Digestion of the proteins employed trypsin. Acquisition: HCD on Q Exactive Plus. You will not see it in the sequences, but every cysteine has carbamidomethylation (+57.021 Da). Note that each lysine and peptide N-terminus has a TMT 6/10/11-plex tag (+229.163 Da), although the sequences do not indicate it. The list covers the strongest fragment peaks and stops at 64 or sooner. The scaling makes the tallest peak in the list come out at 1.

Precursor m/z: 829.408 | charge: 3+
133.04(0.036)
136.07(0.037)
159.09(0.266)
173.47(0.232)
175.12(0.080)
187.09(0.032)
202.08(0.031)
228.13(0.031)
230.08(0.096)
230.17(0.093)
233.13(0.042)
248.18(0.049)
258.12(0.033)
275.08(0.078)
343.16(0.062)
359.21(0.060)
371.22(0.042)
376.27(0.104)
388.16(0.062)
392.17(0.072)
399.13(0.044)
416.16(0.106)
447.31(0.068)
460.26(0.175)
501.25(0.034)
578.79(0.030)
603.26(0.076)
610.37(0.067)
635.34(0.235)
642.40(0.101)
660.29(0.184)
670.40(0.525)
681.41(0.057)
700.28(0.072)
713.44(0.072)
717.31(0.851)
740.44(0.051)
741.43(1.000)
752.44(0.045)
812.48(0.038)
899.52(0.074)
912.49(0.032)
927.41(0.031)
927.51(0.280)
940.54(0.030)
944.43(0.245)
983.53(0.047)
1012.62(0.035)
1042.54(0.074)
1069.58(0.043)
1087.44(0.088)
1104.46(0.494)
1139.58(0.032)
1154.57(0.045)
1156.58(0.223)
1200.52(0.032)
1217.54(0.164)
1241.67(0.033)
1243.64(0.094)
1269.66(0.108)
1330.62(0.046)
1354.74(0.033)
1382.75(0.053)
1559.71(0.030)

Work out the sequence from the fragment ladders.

The uncharged mass of the precursor at m/z 829.408 (3+) is 2485.202 Da.

y series, read from the C-terminus, beginning at water plus a proton (19.018):
y1 175.12: +156.10 = R
y3 392.17: +217.05 = possibly C(+57.02) + G
y5 603.26: +211.09 = possibly N + P
y6 660.29: +57.03 = G
y7 717.31: +57.02 = G
y9 944.43: +227.12 = possibly A + R, or L/I + N, or Q + V
y10 1104.46: +160.03 = C(+57.02)
y11 1217.54: +113.08 = L/I
y12 1330.62: +113.08 = L/I
y14 1559.71: +229.09 = possibly Q + T
From: last y ion; to: whole peptide (MH+); difference: 926.50 = a stretch that the mass alone does not identify

Start at 1.007 (a proton) and follow the b series from the N-terminus:
b1 359.21: +358.20 = E with the terminal +229.16
b2 460.26: +101.05 = T
b4 670.40: +210.14 = possibly L/I + P
b5 741.43: +71.03 = A
b6 927.51: +186.08 = W
b7 1042.54: +115.03 = possibly D
b8 1156.58: +114.04 = N
b9 1269.66: +113.08 = L/I
b10 1382.75: +113.09 = L/I

Combined: ET[gap 210.14]AW[gap 115.03]NLLC[gap 227.12]GG[gap 211.09][gap 217.05]R. These steps give only the mass of each gap. Mass does not tell L from I, so L stands for either.

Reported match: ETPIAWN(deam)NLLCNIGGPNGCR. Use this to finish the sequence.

210.14 = PI (calculated 210.137)
115.03 = N(deam) (calculated 115.027)
227.12 = NI (calculated 227.127)
211.09 = PN (calculated 211.096)
217.05 = GC(cam) (calculated 217.052)
Total: 2485.205 Da calculated, 2485.202 Da from the precursor.

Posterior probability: 95%
Could also be: ETPIAWNN(deam)LLCNIGGPNGCR (confidence 5%)
Assigned peaks (first sequence): 741.43 -> b5, 717.31 -> y7, 670.40 -> b4, 1104.46 -> y10, 927.51 -> b6, 159.09 -> W immonium, 944.43 -> y9, 1156.58 -> b8, 660.29 -> y6, 460.26 -> b2, 1217.54 -> y11, 1269.66 -> b9, 416.16 -> WN(deam)N internal, 642.40 -> a4, 230.08 -> N(deam)N internal, 230.17 -> tag ion, 1087.44 -> y10-NH3, 175.12 -> y1, 275.08 -> CN internal, 603.26 -> y5, 1042.54 -> b7, 899.52 -> a6, 700.28 -> y7-NH3, 713.44 -> a5, 392.17 -> y3, 388.16 -> LCN internal, 343.16 -> N(deam)NL internal, 359.21 -> b1, 1382.75 -> b10, 1330.62 -> y12, 133.04 -> C(cam) immonium, 501.25 -> NLLC internal, 258.12 -> AW internal, 1241.67 -> a9, 1200.52 -> y11-NH3, 228.13 -> NL internal, 202.08 -> N(deam)N-CO internal, 927.41 -> y9-NH3, 1559.71 -> y14